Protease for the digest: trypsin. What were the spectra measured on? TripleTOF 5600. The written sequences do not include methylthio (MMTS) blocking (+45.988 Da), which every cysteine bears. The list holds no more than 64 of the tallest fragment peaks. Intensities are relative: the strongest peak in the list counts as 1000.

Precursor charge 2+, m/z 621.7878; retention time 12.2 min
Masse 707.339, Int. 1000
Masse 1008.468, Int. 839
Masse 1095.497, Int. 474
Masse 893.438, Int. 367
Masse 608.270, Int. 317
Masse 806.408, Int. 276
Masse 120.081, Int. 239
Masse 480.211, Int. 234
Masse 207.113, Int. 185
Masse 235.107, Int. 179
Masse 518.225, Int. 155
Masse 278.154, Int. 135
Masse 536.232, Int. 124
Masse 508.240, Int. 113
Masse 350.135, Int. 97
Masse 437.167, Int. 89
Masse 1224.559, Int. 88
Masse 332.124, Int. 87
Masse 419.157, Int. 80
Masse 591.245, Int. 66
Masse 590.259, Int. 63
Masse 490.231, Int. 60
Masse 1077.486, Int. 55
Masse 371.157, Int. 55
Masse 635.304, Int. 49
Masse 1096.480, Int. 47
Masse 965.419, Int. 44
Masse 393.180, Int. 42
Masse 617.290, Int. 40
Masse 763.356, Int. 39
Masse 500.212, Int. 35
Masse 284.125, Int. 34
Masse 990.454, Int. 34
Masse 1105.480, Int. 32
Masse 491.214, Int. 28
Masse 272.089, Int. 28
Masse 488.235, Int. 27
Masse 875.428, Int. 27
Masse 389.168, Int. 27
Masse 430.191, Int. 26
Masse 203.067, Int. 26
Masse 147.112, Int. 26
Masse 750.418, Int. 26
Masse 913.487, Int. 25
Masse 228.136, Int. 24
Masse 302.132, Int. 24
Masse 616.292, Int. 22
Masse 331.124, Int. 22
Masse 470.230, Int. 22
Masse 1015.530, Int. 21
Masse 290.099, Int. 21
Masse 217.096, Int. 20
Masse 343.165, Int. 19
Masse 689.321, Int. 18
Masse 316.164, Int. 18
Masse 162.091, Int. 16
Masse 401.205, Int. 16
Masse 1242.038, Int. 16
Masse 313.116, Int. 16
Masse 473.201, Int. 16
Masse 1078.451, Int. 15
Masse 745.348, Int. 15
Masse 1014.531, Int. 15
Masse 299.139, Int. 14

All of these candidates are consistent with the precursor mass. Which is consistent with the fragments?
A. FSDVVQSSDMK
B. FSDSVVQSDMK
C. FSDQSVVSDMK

The peptide is FSDSVVQSDMK (B). b and y ion matches: 13 for A, 17 for B and 12 for C.

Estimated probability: 0.99
Fragment annotation:
147.112,y1
278.154,y2
393.180,y3
480.211,y4
608.270,y5
707.339,y6
806.408,y7
893.438,y8
1008.468,y9
1095.497,y10
235.107,b2
350.135,b3
437.167,b4
536.232,b5
635.304,b6
763.356,b7
965.419,b9
590.259,y5-H2O
591.245,y5-NH3
689.321,y6-H2O
875.428,y8-H2O
990.454,y9-H2O
1077.486,y10-H2O
217.096,b2-H2O
332.124,b3-H2O
419.157,b4-H2O
518.225,b5-H2O
617.290,b6-H2O
745.348,b7-H2O
1078.451,b10-H2O
207.113,a2
508.240,a5
203.067,internal SD
228.136,internal VQ
272.089,internal SDS-H2O
284.125,internal DSV-H2O
290.099,internal SDS
302.132,internal DSV
313.116,internal QSD-H2O
331.124,internal QSD
389.168,internal SDSV
401.205,internal DSVV
430.191,internal VQSD
120.081,immonium F